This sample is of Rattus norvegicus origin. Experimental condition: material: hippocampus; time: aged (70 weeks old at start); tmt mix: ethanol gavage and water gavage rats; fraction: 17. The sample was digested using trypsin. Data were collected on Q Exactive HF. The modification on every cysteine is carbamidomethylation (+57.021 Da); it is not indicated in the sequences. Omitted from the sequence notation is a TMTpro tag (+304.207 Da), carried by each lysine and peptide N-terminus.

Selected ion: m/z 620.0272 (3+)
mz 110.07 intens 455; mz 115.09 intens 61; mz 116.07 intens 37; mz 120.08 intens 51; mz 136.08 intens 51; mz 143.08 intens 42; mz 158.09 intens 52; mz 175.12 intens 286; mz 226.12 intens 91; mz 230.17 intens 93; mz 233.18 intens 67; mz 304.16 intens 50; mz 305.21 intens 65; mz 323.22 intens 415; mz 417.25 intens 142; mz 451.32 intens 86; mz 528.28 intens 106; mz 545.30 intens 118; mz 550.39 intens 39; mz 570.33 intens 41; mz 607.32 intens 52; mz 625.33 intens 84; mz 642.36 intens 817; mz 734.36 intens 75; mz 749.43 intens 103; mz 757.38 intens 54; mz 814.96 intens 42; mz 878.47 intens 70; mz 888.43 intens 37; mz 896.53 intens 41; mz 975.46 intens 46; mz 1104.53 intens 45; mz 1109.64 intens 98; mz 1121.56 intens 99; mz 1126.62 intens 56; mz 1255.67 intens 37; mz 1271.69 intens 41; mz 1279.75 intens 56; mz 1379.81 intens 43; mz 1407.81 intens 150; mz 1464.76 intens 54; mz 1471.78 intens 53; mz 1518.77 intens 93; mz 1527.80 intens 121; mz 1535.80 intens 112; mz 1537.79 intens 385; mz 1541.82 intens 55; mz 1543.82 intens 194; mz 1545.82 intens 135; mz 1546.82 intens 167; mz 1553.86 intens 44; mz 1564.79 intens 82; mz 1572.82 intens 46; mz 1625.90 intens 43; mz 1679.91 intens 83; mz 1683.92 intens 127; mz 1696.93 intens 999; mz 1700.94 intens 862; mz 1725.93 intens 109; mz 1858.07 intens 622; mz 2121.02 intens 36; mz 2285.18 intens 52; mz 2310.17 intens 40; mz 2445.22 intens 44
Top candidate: KNEELGQLYR 90%
Modifications: only the fixed ones
Molecular formula: C70[13C]14H138N18[15N]4O24
Monoisotopic mass: 1857.0605 Da
Matched intensity: 19%
Bond coverage: 6 of 9
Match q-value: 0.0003
Taxon: Rattus norvegicus
Order taken from the database: N2-E3, L5-G6, L8-Y9
Peak identities: {"175.12": "y1", "749.43": "y6", "878.47": "y7", "1121.56": "y9", "1109.64": "b4", "1279.75": "b6", "1407.81": "b7", "158.09": "y1-NH3", "1104.53": "y9-NH3", "1379.81": "a7", "1858.07": "prec", "136.08": "immonium Y", "305.21": "cleaved tag"}